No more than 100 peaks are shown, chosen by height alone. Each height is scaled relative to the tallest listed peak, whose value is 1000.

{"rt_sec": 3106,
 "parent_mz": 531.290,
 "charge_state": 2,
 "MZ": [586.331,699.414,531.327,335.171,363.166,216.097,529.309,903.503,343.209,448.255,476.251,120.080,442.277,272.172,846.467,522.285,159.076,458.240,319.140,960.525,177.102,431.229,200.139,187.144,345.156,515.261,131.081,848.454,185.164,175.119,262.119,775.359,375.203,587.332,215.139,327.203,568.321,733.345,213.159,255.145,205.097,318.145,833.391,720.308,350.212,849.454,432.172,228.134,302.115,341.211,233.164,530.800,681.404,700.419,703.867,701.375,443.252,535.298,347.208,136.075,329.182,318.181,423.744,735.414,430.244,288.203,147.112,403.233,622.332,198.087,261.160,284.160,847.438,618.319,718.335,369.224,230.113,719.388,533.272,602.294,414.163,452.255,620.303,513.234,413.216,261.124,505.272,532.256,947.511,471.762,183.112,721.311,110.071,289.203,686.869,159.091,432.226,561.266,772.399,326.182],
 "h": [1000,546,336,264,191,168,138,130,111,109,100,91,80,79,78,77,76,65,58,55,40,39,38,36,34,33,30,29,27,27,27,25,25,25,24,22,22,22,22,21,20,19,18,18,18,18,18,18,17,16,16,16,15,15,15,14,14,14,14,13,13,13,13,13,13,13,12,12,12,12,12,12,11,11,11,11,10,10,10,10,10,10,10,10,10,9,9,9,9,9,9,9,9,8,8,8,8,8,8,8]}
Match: TGGFLGSVAPR
Conf.: 99%
Lower-ranked matches: none close
Modifications: none
Bonds covered: 10 of 10
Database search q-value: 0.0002
Precursor neutral mass: 1060.565 Da
Order taken from the database: none
Explained peaks: 120.080: immonium F, 131.081: a2+, 159.076: b2+, 175.119: y1+, 177.102: int. GF-CO, 198.087: b3-H2O+, 205.097: int. GF, 216.097: b3+, 233.164: int. FL-CO, 255.145: y2-NH3+, 261.160: int. FL, 262.119: int. GGF, 272.172: y2+, 318.181: int. GFL, 326.182: y3-NH3+, 335.171: a4+, 343.209: y3+, 345.156: b4-H2O+, 350.212: y7++, 363.166: b4+, 375.203: int. GGFL, 423.744: y8++, 442.277: y4+, 443.252: y9-H2O++, 448.255: a5+, 452.255: y9++, 458.240: b5-H2O+, 471.762: y10-H2O++, 476.251: b5+, 515.261: b6-H2O+, 522.285: precursor-H2O++, 529.309: y5+, 533.272: b6+, 568.321: y6-H2O+, 586.331: y6+, 587.332: y6+ iso1, 602.294: b7-H2O+, 620.303: b7+, 681.404: y7-H2O+, 699.414: y7+, 700.419: y7+ iso1, 772.399: b9-H2O+, 903.503: y9+, 960.525: y10+

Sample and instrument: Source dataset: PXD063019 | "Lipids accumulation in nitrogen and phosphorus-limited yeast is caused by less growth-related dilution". Organisms in this study: Yarrowia lipolytica and Rhodotorula toruloides. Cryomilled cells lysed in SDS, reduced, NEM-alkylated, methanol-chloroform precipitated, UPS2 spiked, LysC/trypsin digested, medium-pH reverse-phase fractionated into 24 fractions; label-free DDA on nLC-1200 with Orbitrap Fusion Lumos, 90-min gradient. Experimental condition: strain: IFO0880; material: cells; method: label-free data-dependent acquisition, Orbitrap Fusion Lumos. Digestion protease: trypsin. Frag. method: HCD.